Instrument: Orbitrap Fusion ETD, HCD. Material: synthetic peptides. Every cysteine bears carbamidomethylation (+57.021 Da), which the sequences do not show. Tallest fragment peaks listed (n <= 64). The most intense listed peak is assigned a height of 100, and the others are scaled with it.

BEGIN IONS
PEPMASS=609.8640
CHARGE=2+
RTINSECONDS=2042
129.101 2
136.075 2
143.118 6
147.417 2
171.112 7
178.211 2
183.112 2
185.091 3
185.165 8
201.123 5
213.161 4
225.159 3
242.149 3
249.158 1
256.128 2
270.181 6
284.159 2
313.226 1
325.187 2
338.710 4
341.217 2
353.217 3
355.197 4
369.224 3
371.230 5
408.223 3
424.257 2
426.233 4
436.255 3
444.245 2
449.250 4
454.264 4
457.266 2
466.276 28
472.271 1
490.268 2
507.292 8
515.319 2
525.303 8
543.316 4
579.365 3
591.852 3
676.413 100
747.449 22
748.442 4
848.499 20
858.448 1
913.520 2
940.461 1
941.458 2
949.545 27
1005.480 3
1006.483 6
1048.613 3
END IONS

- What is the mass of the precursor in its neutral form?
  With 1.00728 as the proton mass, (m/z − 1.00728) × 2 = 1217.713 Da.

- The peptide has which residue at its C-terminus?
  It is arginine (R).

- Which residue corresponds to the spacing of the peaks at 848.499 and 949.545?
  For a gap of 101.046, the match is threonine (T), with residue mass 101.048.

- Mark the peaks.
  143.118 is a2, 171.112 is b2, 183.112 is internal VT-H2O, 185.165 is internal LV-CO, 201.123 is internal VT, 213.161 is internal LV, 270.181 is b3, 338.710 is y6 2+, 353.217 is b4-H2O, 369.224 is y3, 371.230 is b4, 449.250 is y4-NH3, 454.264 is b5-H2O, 466.276 is y4, 472.271 is b5, 515.319 is a6, 525.303 is b6-H2O, 543.316 is b6, 579.365 is y5, 676.413 is y6, 747.449 is y7, 748.442 is y7 isotope, 848.499 is y8, 949.545 is y9, 1048.613 is y10

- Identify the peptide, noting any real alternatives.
  - GLVTTAPLPPPR: 99%

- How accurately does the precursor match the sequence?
  Compared with the calculated m/z (609.8639), the error amounts to +0.2 ppm.

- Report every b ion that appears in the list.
  b2, b3, b4, b5 and b6.

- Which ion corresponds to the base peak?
  Assignment for m/z 676.413: y6, i.e. the last 6 residues (PLPPPR), charge 1+.